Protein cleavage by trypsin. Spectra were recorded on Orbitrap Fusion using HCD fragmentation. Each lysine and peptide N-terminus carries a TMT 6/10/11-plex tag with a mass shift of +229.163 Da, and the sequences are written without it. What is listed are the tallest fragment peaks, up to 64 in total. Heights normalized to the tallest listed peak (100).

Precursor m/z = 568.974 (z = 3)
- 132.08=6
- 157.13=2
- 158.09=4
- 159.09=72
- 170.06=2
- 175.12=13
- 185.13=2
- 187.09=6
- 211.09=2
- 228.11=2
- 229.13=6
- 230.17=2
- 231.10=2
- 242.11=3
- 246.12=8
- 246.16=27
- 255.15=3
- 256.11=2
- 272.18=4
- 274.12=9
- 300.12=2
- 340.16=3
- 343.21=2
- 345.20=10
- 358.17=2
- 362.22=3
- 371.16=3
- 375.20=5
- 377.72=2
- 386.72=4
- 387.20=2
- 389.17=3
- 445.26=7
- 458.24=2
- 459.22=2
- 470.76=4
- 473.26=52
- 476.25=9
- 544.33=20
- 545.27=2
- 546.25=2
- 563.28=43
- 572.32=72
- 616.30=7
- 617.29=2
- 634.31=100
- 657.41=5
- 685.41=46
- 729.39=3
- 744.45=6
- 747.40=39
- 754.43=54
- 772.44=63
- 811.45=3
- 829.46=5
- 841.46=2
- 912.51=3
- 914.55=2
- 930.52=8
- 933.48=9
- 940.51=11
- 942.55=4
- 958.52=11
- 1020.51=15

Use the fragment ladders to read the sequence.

The neutral mass of the precursor (m/z 568.974, 3+) is 1703.900 Da.

We read the y series from the C-terminus, starting from water plus a proton (19.018):
y1 175.12: +156.10 = R
y2 246.16: +71.04 = A
y3 375.20: +129.04 = E
y4 476.25: +101.05 = T
y5 563.28: +87.03 = S
y6 634.31: +71.03 = A
y7 747.40: +113.09 = L/I
y8 933.48: +186.08 = W
y9 1020.51: +87.03 = S
Mass difference, last y ion to MH+: 684.40 = an unread stretch

With a proton (1.007) as the starting point, the b ladder from the N-terminus reads:
b1 345.20: +344.19 = D with the terminal +229.16
b2 473.26: +128.06 = Q
b3 572.32: +99.06 = V
b4 685.41: +113.09 = L/I
b5 772.44: +87.03 = S
b6 958.52: +186.08 = W

Sequence matched: DQVLSWLASTEAR (theoretical mass 1703.905 Da). The mass differences alone cannot distinguish L from I.

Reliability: 0.99
Ion assignments:
175.12 → y(1)
246.16 → y(2)
375.20 → y(3)
476.25 → y(4)
563.28 → y(5)
634.31 → y(6)
747.40 → y(7)
933.48 → y(8)
1020.51 → y(9)
345.20 → b(1)
473.26 → b(2)
572.32 → b(3)
685.41 → b(4)
772.44 → b(5)
958.52 → b(6)
158.09 → y(1)-NH3
229.13 → y(2)-NH3
358.17 → y(3)-NH3
458.24 → y(4)-H2O
459.22 → y(4)-NH3
545.27 → y(5)-H2O
546.25 → y(5)-NH3
616.30 → y(6)-H2O
617.29 → y(6)-NH3
729.39 → y(7)-H2O
754.43 → b(5)-H2O
940.51 → b(6)-H2O
445.26 → a(2)
544.33 → a(3)
657.41 → a(4)
744.45 → a(5)
930.52 → a(6)
157.13 → internal-LA-CO
185.13 → internal-LA
231.10 → internal-TE
246.12 → internal-SW-CO
256.11 → internal-SW-H2O
274.12 → internal-SW
387.20 → internal-LSW
389.17 → internal-ASTE
159.09 → Imm-W
230.17 → whole tag